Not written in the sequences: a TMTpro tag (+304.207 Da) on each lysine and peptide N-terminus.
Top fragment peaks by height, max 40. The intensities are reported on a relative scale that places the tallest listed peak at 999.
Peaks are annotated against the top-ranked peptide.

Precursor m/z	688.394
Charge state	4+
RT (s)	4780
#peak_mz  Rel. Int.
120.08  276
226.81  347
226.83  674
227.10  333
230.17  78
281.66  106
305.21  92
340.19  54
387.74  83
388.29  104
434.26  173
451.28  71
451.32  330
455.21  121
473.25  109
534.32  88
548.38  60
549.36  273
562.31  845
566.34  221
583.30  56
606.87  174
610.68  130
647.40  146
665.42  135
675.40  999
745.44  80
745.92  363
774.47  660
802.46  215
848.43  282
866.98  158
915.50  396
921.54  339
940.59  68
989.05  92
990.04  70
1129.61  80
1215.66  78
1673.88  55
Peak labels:
451.32  y1
566.34  y2
665.42  y3
549.36  y4^2+
606.87  y5^2+
745.92  y7^2+
802.46  y8^2+
866.98  y9^2+
915.50  y10^2+
610.68  y10^3+
989.05  y11^2+
434.26  b1
562.31  b2
675.40  b3
774.47  b4
921.54  b5
1129.61  b7-18
534.32  a2
647.40  a3
227.10  internal PE
340.19  internal PEI
455.21  internal PEIN(deam)
120.08  imm. F
305.21  tag ion
Hits:
1) EQIVFPEIN(deam)YDKVDK [95%]
PTMs: deamidation on N9; Formula: C108[13C]21H203N21[15N]6O37; Calculated mass: 2749.5360 Da; Matched intensity: 74%; Bonds covered: 13 of 14; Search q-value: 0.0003; Protein match: Large ribosomal subunit protein uL5 (rplE, Q6MJ25)

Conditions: Digested with trypsin. The instrument was Orbitrap Fusion Lumos.